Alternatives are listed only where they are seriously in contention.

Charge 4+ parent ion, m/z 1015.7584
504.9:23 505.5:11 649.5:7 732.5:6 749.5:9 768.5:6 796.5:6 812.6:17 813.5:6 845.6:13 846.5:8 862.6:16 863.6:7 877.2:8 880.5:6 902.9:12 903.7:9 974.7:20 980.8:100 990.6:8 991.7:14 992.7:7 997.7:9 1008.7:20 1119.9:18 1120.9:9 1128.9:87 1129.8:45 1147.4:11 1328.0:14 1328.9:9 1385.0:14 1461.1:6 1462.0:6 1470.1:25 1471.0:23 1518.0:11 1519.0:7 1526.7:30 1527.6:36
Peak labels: 649.5 = y5; 812.6 = y6 +Y; 1008.7 = y8 +PV; 504.9 = y8++; 796.5 = y14++; 902.9 = y16++ +PD; 980.8 = y17++ +R[Deamidated]; 1128.9 = b19++; 1328.0 = b23++; 1385.0 = b24++ +L; 1470.1 = b26++ +NG; 1526.7 = b27++ +I; 990.6 = y8-H2O; 1461.1 = b26-H2O++; 1518.0 = b27-H2O++; 813.5 = y6 13C
Top hit: QC[Carbamidomethyl]AQGTPSPC[Carbamidomethyl]IFEYIYLAR[Deamidated]PDSVLNGIPVYNFQLK
ID confidence: 0.40
Could also be: QC[Carbamidomethyl]AQGTPSPC[Carbamidomethyl]IFEYIYLARPDSVLN[Deamidated]GIPVYNFQLK 0.10; QC[Carbamidomethyl]AQGTPSPC[Carbamidomethyl]IFEYIYLARPDSVLNGIPVYNFQLK as its M+1 isotope 0.10; Q[Deamidated]C[Carbamidomethyl]AQGTPSPC[Carbamidomethyl]IFEYIYLARPDSVLNGIPVYNFQLK 0.05; something unlisted 0.35
Precursor neutral mass: 4059.004 Da

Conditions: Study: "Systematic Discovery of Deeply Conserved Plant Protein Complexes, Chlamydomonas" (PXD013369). The specimen is from Chlamydomonas reinhardtii. The peptides come from proteins digested with trypsin. MS2 resolution: low (0.5 m/z tolerance).